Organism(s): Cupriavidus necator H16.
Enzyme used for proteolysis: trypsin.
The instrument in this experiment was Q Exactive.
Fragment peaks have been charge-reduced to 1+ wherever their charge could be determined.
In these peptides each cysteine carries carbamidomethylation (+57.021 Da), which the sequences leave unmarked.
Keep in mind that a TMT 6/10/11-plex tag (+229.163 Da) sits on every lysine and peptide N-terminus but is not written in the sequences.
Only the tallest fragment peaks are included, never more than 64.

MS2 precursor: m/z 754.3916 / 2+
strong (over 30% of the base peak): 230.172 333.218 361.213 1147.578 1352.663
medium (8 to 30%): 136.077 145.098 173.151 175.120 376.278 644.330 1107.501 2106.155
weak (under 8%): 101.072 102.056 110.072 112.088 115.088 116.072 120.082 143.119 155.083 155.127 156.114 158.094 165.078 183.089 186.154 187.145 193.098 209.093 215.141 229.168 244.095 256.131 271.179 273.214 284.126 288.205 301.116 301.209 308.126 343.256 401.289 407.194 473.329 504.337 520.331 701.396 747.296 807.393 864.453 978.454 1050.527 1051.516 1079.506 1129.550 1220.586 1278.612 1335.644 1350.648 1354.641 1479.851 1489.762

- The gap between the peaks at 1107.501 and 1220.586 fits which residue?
  Subtraction gives 113.085, which matches the residue mass of leucine or isoleucine (L/I) (113.084).

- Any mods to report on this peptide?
  No, there is none to report.

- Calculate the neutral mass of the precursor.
  Subtract 1.00728 from the m/z and multiply the result by 2: 1506.769 Da.

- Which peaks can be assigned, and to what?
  {"102.056": "imm(E)", "112.088": "imm(R-NH3)", "136.077": "imm(Y)", "155.083": "int. PG", "158.094": "y1-NH3", "175.120": "y1", "230.172": "cleaved tag", "244.095": "int. NE", "271.179": "y2-NH3", "284.126": "int. PGE", "288.205": "y2", "301.116": "int. GNE", "333.218": "a1", "361.213": "b1", "401.289": "y3", "644.330": "b4", "701.396": "y6", "807.393": "b5", "864.453": "y7", "978.454": "b7", "1050.527": "y9", "1079.506": "a8", "1107.501": "b8", "1147.578": "y10", "1220.586": "b9"}

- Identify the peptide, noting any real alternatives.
  - MPGEYGNELLR [99%]